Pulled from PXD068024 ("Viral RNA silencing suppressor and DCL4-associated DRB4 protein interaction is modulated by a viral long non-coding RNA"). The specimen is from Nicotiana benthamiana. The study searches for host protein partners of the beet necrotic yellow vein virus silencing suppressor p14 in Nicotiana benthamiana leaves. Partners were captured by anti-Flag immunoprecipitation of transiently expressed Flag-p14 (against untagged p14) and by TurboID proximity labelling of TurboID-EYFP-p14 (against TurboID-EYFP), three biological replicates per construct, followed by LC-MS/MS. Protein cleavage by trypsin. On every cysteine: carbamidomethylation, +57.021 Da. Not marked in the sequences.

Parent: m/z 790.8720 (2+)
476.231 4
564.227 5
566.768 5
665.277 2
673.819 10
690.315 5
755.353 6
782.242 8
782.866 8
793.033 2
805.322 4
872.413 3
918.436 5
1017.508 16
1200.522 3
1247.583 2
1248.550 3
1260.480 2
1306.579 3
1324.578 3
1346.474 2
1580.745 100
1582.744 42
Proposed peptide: AYVDDTPREQMQK [0.99]
Mods: none | Precursor mass error: -0.4 ppm | Bond coverage: 8 of 12 | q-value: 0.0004 | Measured neutral mass: 1579.729 Da | Order not shown by the fragments: P7-R8, E9-M11, Q12-K13
Labelled peaks: 564.227 b5, 566.768 y9^2, 665.277 b6, 673.819 y11^2, 755.353 y12^2, 918.436 b8, 1017.508 y8, 1247.583 y10, 1306.579 b11, 1580.745 precursor